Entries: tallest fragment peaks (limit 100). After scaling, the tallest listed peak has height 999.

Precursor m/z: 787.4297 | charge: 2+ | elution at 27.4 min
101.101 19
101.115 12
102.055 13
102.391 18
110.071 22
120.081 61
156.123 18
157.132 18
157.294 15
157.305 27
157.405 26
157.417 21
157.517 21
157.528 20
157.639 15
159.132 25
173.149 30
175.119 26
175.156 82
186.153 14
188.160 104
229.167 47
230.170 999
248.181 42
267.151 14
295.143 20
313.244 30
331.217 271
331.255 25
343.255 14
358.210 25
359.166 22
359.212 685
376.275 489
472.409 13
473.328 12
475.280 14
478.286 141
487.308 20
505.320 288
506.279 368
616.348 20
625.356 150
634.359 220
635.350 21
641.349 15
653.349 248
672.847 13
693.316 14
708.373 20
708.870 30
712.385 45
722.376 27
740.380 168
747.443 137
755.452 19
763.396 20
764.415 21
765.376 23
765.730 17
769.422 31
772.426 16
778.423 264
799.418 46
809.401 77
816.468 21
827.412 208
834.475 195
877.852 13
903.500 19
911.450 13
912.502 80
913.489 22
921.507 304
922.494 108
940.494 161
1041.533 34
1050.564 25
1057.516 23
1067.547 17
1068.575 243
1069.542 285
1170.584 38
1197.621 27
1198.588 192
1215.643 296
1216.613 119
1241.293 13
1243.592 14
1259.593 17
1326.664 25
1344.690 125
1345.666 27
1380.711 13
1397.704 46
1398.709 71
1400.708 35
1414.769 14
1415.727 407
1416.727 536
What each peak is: 102.055 imm. E, 120.081 imm. F, 230.170 tag ion, 267.151 internal-FF-CO, 295.143 internal-FF, 331.217 a1, 359.212 b1, 376.275 y1, 478.286 a2, 487.308 y2-H2O, 505.320 y2, 506.279 b2, 616.348 y3-H2O, 625.356 a3, 634.359 y3, 653.349 b3, 712.385 a4, 722.376 b4-H2O, 740.380 b4, 747.443 y4, 778.423 precursor-H2O++, 799.418 a5, 809.401 b5-H2O, 816.468 y5-H2O, 827.412 b5, 834.475 y5, 903.500 y6-H2O, 912.502 a6, 921.507 y6, 940.494 b6, 1050.564 y7-H2O, 1068.575 y7, 1069.542 b7, 1170.584 a8, 1198.588 b8, 1215.643 y8
Call: [TMT6plex]-EFFSSLEEK[TMT6plex], 99%
Modifications: a TMT 6/10/11-plex tag on the N-terminus and a TMT 6/10/11-plex tag on K9
Monoisotopic mass: 1572.8441 Da
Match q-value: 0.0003
Protein's organism: Gallus gallus
Precursor neutral mass: 1572.845 Da

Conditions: Sample source (organism): Gallus gallus. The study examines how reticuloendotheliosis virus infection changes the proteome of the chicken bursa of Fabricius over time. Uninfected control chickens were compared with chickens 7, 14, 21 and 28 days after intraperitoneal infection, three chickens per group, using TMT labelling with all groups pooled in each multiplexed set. The sample: strain: specific-pathogen-free chicken; material: bursa of Fabricius; fraction: 8. The digestion used trypsin. Which instrument and fragmentation? Q Exactive Plus and HCD.